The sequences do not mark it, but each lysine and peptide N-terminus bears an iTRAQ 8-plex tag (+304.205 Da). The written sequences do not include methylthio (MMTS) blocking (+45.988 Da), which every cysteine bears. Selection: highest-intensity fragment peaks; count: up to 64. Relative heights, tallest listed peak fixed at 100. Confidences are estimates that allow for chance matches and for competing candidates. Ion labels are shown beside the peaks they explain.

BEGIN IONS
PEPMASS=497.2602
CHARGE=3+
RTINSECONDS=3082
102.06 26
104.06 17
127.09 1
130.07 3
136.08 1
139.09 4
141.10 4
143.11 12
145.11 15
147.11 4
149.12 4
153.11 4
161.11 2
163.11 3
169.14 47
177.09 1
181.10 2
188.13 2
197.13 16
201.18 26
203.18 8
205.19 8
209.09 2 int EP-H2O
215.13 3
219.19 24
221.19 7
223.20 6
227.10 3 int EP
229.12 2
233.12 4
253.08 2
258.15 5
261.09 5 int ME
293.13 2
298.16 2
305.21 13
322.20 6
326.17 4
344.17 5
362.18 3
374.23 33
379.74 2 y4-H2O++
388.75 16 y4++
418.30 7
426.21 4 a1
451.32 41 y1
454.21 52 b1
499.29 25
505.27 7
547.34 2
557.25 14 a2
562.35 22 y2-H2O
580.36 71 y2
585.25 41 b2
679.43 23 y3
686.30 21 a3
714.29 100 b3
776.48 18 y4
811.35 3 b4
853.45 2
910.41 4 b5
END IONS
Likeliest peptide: CMEPVEK
Probability: 0.99
Runners-up: -
PTMs: only the fixed ones
Elemental formula: C49[13C]14H108N14[15N]2O18S3
Explained intensity: 54%
Bonds covered: 6 of 6
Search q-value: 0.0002
Neutral mass: 1488.759 Da

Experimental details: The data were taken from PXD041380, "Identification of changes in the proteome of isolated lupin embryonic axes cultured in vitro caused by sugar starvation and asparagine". Organisms in this study: Lupinus albus and Lupinus mutabilis. Sample conditions: material: embryonic axes; time: 96 h in vitro culture; medium: Heller medium. The proteins underwent trypsin digestion. The instrument in this experiment was Q Exactive.